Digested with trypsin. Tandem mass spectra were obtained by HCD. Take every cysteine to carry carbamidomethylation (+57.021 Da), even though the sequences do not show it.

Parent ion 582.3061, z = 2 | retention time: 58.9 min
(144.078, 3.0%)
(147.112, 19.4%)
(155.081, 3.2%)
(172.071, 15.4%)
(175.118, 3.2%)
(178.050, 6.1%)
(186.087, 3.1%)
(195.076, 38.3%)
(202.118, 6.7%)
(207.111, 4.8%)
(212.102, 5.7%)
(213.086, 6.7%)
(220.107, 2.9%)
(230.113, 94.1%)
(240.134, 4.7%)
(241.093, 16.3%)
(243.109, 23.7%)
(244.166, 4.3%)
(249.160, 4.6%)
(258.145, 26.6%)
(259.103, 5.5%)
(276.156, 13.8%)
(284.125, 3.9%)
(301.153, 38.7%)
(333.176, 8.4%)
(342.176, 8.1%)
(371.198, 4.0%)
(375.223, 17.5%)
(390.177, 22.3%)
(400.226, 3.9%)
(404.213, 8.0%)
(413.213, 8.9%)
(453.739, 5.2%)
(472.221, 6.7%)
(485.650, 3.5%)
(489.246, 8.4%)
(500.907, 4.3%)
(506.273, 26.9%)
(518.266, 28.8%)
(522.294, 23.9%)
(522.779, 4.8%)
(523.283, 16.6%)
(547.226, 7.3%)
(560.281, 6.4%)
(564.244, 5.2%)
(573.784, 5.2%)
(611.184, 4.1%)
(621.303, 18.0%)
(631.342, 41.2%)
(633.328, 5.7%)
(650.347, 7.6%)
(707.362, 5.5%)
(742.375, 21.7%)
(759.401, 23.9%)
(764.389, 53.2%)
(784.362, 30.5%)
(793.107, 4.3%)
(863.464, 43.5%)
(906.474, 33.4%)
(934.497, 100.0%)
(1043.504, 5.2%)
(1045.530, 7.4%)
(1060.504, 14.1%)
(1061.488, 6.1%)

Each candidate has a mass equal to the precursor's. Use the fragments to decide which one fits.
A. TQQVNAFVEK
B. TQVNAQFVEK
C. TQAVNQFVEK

C
b and y ions that find a matching peak: 7 for A, 7 for B and 11 for C.

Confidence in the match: 99%
Annotation: [(147.112, "y1"), (202.118, "a2"), (212.102, "b2-18"), (213.086, "b2-17"), (230.113, "b2"), (243.109, "int(NQ)"), (258.145, "y2-18"), (276.156, "y2"), (284.125, "b3-17"), (301.153, "b3"), (342.176, "int(VNQ)"), (375.223, "y3"), (390.177, "int(NQF)"), (400.226, "b4"), (413.213, "int(QAVN)"), (489.246, "int(VNQF)"), (522.294, "y4"), (522.779, "y9-18^2"), (573.784, "prec-17^2"), (633.328, "y5-17"), (650.347, "y5"), (764.389, "y6"), (863.464, "y7"), (934.497, "y8"), (1045.530, "y9-17")]